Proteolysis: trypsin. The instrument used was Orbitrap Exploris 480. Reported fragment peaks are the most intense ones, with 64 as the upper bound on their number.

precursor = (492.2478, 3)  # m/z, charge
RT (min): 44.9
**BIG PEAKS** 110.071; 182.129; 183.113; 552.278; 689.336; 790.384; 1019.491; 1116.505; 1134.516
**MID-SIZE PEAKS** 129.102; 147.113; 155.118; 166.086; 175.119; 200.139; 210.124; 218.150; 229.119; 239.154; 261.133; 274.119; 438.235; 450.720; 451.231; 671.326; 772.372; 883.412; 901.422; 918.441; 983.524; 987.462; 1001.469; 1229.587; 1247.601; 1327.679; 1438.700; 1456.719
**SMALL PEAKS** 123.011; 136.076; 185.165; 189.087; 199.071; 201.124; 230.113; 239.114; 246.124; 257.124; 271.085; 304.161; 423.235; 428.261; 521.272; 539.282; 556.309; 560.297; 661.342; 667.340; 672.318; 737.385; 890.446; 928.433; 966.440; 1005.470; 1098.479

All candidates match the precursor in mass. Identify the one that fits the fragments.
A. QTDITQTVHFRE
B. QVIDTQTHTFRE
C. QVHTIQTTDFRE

B, which is QVIDTQTHTFRE. Count of matched b and y ions: 4 for A, 10 for B and 4 for C.

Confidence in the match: firm, 99%
Peak assignments:
immonium H 110.071
a2 200.139
internal-ID-CO 201.124
b2-H2O 210.124
internal-ID 229.119
internal-TQ 230.113
internal-TH 239.114
y2 304.161
b4-H2O 438.235
y7-H2O²⁺ 450.720
y3 451.231
b5-H2O 539.282
y4 552.278
b6-H2O 667.340
y5-H2O 671.326
y5 689.336
y6-H2O 772.372
y6 790.384
y7-NH3 901.422
y7 918.441
y8 1019.491
y9-H2O 1116.505
y9 1134.516
y10-H2O 1229.587
y10 1247.601
b11 1327.679